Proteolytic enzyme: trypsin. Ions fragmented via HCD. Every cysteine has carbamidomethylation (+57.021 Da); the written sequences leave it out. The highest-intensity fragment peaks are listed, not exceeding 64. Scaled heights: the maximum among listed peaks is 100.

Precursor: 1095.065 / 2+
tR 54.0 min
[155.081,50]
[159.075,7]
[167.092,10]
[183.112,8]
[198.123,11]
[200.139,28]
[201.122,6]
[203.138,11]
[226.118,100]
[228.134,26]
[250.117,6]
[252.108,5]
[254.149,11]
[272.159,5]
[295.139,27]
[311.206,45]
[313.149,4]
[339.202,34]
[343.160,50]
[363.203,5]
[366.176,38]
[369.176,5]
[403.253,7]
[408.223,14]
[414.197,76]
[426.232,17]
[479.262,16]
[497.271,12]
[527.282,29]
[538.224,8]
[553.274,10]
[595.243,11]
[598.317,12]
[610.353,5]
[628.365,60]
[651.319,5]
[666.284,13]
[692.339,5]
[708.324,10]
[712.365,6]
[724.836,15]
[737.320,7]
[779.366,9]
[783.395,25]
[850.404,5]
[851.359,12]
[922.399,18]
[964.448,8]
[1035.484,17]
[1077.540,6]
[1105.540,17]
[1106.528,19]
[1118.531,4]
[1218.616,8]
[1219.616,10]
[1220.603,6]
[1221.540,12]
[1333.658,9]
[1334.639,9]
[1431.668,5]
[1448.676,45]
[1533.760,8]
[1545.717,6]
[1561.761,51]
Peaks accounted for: no ion series assigned
Match: unassigned
Observed mass: 2188.115 Da